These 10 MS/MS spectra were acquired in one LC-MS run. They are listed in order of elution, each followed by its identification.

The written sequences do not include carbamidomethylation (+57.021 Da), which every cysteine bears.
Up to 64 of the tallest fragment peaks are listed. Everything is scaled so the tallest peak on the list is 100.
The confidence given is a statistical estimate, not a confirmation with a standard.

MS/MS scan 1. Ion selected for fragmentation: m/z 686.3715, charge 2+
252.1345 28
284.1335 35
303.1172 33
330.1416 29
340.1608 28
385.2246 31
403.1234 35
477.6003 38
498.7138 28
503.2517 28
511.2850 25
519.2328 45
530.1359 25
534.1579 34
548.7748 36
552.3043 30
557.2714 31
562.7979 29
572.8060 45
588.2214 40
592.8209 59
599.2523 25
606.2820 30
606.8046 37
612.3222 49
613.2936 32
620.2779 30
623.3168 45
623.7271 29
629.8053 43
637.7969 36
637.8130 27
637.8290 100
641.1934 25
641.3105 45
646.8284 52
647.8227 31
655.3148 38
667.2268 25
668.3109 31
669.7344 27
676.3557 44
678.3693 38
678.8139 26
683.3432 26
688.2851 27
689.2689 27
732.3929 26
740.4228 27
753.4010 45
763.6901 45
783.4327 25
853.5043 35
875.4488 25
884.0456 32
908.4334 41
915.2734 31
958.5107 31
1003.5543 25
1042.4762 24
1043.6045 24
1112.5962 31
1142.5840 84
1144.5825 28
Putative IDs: {"KTPSNLVIEENK": "90%"}
Elemental formula: C59H102N16O21 | Monoisotopic mass: 1370.7405 Da
Interpreted peaks:
519.2328	y4
958.5107	y8
1142.5840	y10
740.4228	b7
853.5043	b8
562.7979	y10-H2O++

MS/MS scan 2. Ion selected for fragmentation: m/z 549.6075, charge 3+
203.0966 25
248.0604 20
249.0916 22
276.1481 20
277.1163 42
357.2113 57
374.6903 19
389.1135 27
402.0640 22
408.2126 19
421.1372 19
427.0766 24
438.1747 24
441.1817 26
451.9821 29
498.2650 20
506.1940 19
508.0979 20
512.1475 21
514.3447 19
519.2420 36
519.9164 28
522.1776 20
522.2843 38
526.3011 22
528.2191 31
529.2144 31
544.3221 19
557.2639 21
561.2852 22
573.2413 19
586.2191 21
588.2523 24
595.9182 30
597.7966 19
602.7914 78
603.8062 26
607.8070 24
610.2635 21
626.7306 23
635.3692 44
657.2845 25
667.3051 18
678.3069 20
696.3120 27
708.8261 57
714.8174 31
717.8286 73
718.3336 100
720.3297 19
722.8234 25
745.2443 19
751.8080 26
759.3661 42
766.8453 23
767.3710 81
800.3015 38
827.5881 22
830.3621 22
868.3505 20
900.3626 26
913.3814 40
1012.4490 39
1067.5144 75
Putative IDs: {"LVTEHSESELFEVK": "99%"}
Elemental formula: C73H115N17O26 | Monoisotopic mass: 1645.8199 Da
Interpreted peaks:
522.2843	y4
635.3692	y5
1067.5144	y9
602.7914	y10++
667.3051	y11++
717.8286	y12++
767.3710	y13++
1012.4490	b9
357.2113	y3-H2O
708.8261	y12-H2O++
519.2420	int ELFE
718.3336	y12++ isotope

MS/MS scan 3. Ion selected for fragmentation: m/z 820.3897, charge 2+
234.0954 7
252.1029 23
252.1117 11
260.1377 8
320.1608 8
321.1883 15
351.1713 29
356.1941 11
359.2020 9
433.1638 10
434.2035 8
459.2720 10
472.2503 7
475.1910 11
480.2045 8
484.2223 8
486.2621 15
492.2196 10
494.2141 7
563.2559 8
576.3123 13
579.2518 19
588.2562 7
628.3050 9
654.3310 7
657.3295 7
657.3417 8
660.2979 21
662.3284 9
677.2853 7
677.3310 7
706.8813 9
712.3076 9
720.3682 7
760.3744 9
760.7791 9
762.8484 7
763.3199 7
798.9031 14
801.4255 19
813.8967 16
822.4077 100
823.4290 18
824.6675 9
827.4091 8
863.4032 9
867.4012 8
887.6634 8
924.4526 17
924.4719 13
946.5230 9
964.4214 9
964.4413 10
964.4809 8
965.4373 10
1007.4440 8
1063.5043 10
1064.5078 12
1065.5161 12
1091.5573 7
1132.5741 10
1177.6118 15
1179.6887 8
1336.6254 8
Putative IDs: {"GFVCIVTNVASQCGK": "90%"}
Elemental formula: C69H114N20O22S2 | Monoisotopic mass: 1638.7858 Da
Interpreted peaks:
492.2196	y4
579.2518	y5
863.4032	y8
964.4413	y9
1063.5043	y10
1336.6254	y12
475.1910	y4-NH3
660.2979	y12-NH3++
965.4373	y9 isotope
1064.5078	y10 isotope
1065.5161	y10 2nd isotope

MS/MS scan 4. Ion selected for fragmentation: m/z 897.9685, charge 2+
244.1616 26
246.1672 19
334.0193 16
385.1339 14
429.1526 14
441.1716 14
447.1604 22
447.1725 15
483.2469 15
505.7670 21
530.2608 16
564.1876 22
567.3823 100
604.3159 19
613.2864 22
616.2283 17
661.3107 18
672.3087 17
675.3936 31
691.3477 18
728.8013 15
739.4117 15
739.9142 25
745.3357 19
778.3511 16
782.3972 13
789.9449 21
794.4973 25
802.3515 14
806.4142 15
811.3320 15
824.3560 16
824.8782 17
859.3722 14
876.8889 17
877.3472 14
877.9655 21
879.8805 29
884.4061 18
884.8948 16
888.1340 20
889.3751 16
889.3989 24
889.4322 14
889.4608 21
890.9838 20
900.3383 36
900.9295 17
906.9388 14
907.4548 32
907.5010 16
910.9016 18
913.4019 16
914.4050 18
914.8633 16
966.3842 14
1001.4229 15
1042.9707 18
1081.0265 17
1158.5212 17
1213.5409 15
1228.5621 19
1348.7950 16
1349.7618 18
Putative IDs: {"SETEPLSEQNIPIIPK": "90%"}
Elemental formula: C79H131N19O28 | Monoisotopic mass: 1793.9411 Da
Interpreted peaks:
244.1616	y2
567.3823	y5
794.4973	y7
1348.7950	y12
739.4117	y13++
789.9449	y14++
447.1725	b4
1001.4229	b9
1228.5621	b11
429.1526	b4-H2O
889.4608	prec-NH3++
739.9142	y13++ isotope

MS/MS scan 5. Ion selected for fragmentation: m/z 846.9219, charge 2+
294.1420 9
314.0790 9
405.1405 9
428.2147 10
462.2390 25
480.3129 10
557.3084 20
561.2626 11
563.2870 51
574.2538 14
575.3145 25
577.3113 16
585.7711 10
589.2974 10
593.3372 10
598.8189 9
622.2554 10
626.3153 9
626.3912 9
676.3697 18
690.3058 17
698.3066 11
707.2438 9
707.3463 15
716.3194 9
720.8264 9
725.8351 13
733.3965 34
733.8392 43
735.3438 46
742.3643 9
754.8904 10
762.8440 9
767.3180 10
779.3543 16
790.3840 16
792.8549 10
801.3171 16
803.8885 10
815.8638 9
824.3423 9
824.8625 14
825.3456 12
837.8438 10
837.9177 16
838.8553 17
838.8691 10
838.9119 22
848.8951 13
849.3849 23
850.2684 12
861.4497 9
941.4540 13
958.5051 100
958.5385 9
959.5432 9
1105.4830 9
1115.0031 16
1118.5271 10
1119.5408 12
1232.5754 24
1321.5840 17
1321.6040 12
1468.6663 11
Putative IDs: {"ILFSNCPQGLTTWR": "99%"}
Elemental formula: C76H117N21O21S | Monoisotopic mass: 1691.8454 Da
Interpreted peaks:
462.2390	y3
563.2870	y4
676.3697	y5
733.3965	y6
861.4497	y7
958.5051	y8
1118.5271	y9
1232.5754	y10
733.8392	y12++
790.3840	y13++
575.3145	b5
735.3438	b6
557.3084	b5-H2O
707.3463	a6
837.9177	prec-H2O++

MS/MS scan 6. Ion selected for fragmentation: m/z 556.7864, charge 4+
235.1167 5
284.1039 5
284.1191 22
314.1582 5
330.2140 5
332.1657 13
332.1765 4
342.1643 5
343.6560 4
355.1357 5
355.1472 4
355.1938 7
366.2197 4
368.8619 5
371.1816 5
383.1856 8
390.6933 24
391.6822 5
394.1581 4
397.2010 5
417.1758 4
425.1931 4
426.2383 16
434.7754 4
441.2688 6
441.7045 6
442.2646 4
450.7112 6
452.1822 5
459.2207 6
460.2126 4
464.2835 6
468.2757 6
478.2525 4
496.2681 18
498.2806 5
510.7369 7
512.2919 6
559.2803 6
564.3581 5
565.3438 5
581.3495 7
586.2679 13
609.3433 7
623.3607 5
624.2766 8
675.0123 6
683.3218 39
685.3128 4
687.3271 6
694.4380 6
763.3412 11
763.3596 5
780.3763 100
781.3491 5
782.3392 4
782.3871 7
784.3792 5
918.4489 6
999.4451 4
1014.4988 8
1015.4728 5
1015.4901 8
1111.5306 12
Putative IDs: {"ILLPADVMPYPPHPPCPPGR": "90%"}
Elemental formula: C103H158N26O25S2 | Monoisotopic mass: 2223.1333 Da
Interpreted peaks:
426.2383	y4
586.2679	y5
683.3218	y6
342.1643	y6++
780.3763	y7
390.6933	y7++
459.2207	y8++
1014.4988	y9
1111.5306	y10
371.1816	y10+++
623.3607	b6
763.3596	y7-NH3
450.7112	y8-NH3++
235.1167	int PH
284.1191	int PAD
332.1657	int PPH
383.1856	int PADV
397.2010	int LPAD
417.1758	int ADVM

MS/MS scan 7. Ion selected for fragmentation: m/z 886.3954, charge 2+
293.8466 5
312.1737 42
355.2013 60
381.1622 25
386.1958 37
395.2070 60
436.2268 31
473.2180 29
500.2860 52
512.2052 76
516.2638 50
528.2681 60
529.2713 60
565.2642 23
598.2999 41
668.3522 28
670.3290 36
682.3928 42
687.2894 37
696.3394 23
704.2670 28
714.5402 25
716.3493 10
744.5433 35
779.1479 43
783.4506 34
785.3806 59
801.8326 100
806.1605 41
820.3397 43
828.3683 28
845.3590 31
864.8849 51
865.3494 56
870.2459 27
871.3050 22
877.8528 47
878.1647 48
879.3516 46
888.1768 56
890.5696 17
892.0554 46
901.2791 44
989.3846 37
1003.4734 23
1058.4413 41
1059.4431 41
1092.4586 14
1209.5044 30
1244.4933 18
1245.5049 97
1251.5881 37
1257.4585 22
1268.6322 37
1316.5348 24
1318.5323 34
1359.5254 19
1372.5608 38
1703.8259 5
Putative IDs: {"GLASAGAWACFDEFNR": "90%"}
Elemental formula: C78H110N22O24S | Monoisotopic mass: 1770.7784 Da
Interpreted peaks:
436.2268	y3
565.2642	y4
1244.4933	y9
1372.5608	y11
528.2681	b7
785.3806	b9
1092.4586	b11
696.3394	b8-H2O
1318.5323	b13-H2O

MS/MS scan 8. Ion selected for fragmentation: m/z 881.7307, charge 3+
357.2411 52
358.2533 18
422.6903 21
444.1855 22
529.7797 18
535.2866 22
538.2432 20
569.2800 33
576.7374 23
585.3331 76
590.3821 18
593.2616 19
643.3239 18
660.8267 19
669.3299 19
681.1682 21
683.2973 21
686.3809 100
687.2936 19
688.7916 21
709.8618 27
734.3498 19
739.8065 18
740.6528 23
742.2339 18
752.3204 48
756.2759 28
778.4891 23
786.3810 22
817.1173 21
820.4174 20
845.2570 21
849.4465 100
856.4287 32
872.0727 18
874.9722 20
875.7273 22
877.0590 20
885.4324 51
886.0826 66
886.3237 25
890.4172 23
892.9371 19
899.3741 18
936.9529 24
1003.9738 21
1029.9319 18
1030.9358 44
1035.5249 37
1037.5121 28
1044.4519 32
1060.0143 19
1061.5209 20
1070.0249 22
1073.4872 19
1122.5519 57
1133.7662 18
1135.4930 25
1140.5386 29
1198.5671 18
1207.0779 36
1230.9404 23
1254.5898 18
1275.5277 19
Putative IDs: {"SKEPCIAEEVCSMSWYTPMPIK": "90%"}
Elemental formula: C115H179N27O36S4 | Monoisotopic mass: 2642.1889 Da
Interpreted peaks:
357.2411	y3
585.3331	y5
686.3809	y6
849.4465	y7
1035.5249	y8
1122.5519	y9
786.3810	b7
1044.4519	b9
1029.9319	b17++
687.2936	b12-NH3++
752.3204	b13-H2O++
875.7273	prec-H2O+++

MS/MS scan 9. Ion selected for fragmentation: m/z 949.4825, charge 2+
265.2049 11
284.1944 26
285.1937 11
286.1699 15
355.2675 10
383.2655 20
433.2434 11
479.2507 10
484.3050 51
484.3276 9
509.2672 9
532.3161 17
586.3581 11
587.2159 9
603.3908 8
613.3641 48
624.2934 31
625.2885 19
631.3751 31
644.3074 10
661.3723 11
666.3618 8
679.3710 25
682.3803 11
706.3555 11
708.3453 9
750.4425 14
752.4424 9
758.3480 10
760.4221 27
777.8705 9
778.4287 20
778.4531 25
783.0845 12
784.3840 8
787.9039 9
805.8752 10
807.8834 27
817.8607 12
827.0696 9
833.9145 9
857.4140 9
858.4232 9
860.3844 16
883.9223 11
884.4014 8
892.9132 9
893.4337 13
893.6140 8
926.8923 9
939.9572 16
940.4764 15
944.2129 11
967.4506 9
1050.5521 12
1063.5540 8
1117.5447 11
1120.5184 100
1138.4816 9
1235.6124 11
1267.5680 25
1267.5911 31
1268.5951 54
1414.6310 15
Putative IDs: {"IAVVTFFPENGVSDFQK": "90%"}
Elemental formula: C89H132N20O26 | Monoisotopic mass: 1896.9622 Da
Interpreted peaks:
624.2934	y5
1120.5184	y10
1267.5911	y11
1414.6310	y12
758.3480	y13++
807.8834	y14++
857.4140	y15++
284.1944	b3
383.2655	b4
484.3050	b5
631.3751	b6
778.4531	b7
625.2885	y11-H2O++
883.9223	y16-H2O++
613.3641	b6-H2O
760.4221	b7-H2O
355.2675	a4
940.4764	prec-H2O++

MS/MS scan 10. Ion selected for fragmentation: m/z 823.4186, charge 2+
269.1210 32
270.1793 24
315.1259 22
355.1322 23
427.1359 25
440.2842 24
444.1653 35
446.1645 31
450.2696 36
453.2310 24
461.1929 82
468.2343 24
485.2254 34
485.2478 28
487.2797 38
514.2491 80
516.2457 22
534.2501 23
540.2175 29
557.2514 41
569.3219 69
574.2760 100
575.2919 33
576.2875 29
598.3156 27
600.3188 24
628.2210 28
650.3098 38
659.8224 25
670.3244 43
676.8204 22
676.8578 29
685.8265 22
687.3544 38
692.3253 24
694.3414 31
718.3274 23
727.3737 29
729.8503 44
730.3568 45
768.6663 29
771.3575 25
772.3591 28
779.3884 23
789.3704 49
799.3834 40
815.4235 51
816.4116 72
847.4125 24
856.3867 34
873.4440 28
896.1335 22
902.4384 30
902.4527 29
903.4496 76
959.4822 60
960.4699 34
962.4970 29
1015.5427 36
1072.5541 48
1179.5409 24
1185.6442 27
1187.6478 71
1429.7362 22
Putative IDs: {"GLPSITDFQILENQA": "90%"}
Elemental formula: C73H116N18O25 | Monoisotopic mass: 1644.8359 Da
Interpreted peaks:
461.1929	y4
574.2760	y5
687.3544	y6
815.4235	y7
962.4970	y8
569.3219	b6
959.4822	b9
1072.5541	b10
1185.6442	b11
315.1259	y3-NH3
444.1653	y4-NH3
557.2514	y5-NH3
670.3244	y6-NH3
450.2696	b5-H2O

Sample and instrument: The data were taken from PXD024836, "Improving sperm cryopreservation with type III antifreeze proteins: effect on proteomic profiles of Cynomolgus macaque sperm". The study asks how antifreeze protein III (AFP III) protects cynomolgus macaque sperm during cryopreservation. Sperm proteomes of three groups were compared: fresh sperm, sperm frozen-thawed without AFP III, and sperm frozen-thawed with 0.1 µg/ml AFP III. Conditions of this sample: organism: Macaca fascicularis; material: sperm. Enzyme: trypsin. Spectra from timsTOF Pro.